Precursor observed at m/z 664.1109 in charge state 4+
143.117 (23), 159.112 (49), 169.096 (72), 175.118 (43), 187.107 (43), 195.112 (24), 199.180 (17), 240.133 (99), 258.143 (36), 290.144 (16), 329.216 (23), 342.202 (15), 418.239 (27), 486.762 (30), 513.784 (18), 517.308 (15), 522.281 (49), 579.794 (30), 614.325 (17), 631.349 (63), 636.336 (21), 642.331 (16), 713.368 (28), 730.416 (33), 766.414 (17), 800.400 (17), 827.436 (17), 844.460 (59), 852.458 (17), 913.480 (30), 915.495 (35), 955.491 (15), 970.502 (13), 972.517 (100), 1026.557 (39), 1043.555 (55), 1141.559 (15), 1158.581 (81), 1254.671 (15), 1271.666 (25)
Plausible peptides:
  VSAVSGNQRVASLLIDAGANVNVKDR (very strong)
Elemental formula: C111H193N37O38; Precursor mass error: -6.1 ppm; Source protein: Fibronectin type 3 and ankyrin repeat domains protein 1 (FANK1, Q8TC84); Location: 251-276; Taxon: Homo sapiens; Residues whose order the peaks leave open: V1-S2, S5-L14
Annotated peaks: y9 972.52, b3-H2O 240.13, y11 1158.58, b2-H2O 169.10, y5 631.35, y7 844.46, y10 1043.56, y10++ 522.28, a2 159.11, y1 175.12, b2 187.11, b3 258.14, y8 915.50, y6 730.42, y11++ 579.79, y9++ 486.76, y3 418.24, y12 1271.67, y12++ 636.34, y5-NH3 614.33, y7-NH3 827.44, y22+++ 766.41, y2 290.14, y4 517.31, int LID 342.20, y11-NH3 1141.56, y9-NH3 955.49

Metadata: organism=Homo sapiens. The proteins were cleaved with trypsin. Fragmentation type: HCD.